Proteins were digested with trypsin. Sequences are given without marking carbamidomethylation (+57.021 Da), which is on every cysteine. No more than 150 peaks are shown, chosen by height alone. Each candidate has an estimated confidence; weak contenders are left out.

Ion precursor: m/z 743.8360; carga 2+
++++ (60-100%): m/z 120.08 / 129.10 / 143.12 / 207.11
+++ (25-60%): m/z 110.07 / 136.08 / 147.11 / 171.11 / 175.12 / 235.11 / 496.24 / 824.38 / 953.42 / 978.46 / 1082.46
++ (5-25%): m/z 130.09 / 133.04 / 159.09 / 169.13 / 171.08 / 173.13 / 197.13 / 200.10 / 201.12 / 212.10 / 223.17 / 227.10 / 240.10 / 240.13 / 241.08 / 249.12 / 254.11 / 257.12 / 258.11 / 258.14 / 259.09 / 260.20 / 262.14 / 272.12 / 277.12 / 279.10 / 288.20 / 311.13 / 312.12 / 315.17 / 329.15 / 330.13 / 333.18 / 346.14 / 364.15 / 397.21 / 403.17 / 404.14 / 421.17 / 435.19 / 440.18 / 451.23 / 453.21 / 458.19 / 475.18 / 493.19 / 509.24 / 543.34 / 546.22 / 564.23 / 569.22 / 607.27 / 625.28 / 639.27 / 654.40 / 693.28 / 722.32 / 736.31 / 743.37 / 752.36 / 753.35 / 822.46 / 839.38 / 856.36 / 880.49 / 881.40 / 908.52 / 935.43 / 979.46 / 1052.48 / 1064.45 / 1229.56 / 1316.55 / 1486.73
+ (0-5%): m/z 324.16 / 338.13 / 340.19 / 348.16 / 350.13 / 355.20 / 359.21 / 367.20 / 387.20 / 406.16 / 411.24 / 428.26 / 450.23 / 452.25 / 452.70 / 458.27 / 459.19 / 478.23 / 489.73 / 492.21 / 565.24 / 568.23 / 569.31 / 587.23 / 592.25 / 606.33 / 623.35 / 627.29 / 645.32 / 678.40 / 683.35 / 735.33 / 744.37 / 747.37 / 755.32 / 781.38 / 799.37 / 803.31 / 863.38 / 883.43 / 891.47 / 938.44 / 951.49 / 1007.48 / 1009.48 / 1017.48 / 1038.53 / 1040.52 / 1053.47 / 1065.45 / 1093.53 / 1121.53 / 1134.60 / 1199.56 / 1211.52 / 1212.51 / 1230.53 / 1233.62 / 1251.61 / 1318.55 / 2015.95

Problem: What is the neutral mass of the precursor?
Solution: 1485.657 Da, found by subtracting 1.00728 from the m/z and multiplying the difference by 2.

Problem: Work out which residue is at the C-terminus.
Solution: K, lysine.

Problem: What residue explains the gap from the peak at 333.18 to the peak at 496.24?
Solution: It works out to 163.06, which fits tyrosine (Y) (residue mass 163.06).

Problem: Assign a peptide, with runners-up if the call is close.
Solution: AVSFEEAQEYADK
How sure: confident, 99%
Other possibilities: n/a

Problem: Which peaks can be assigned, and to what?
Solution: 143.12 a2; 129.10 y1-H2O; 207.11 internal SF-CO; 120.08 imm F; 171.11 b2; 136.08 imm Y; 147.11 y1; 496.24 y4; 953.42 y8; 235.11 internal SF; 824.38 y7; 1082.46 y9; 258.14 b3; 130.09 y1-NH3; 240.13 b3-H2O; 333.18 y3; 262.14 y2; 625.28 y5; 1316.55 y11; 753.35 y6; 329.15 internal EAQ; 364.15 internal SFE; 315.17 y3-H2O; 277.12 internal FE; 249.12 internal FE-CO; 200.10 internal AQ; 736.31 y6-NH3; 241.08 internal EE-H2O; 258.11 internal QE; 259.09 internal EE; 1064.45 y9-H2O; 311.13 internal EAQ-H2O; 607.27 y5-H2O; 240.10 internal QE-H2O; 493.19 internal SFEE; 458.19 internal EEAQ; 346.14 internal SFE-H2O; 421.17 internal QEY; 350.13 internal YAD; 735.33 prec-NH3++; 406.16 internal FEE; 478.23 y4-H2O; 387.20 b4-H2O; 492.21 internal AQEY; 1211.52 y10-H2O; 1212.51 y10-NH3; 459.19 internal EEAQ iso1
Likely also present: NPFERPGPPEKPEIADYDR, charge 3, m/z 743.03; its peaks: 175.12 y1; 212.10 b2; 453.21 y3; 568.23 y4; 639.27 y5; 752.36 y6; 881.40 y7; 978.46 y8; 1121.53 b10